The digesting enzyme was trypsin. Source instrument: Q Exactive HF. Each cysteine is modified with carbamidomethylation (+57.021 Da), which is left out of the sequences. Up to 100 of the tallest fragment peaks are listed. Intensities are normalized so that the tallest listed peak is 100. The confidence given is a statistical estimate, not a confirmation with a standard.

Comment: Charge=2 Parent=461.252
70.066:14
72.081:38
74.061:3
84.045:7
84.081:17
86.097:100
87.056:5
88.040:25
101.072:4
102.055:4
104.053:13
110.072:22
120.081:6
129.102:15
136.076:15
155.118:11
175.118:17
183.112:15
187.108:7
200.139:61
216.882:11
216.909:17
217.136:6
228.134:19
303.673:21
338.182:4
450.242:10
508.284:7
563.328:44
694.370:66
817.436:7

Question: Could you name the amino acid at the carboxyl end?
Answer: Arginine, symbol R.

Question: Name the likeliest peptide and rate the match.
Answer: NLMLQFR [0.98]

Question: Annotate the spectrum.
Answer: 84.045 (immonium Q-NH3); 86.097 (immonium L/I); 87.056 (a1); 101.072 (immonium Q); 104.053 (immonium M); 120.081 (immonium F); 175.118 (y1); 200.139 (a2); 228.134 (b2); 450.242 (y3); 563.328 (y4); 694.370 (y5)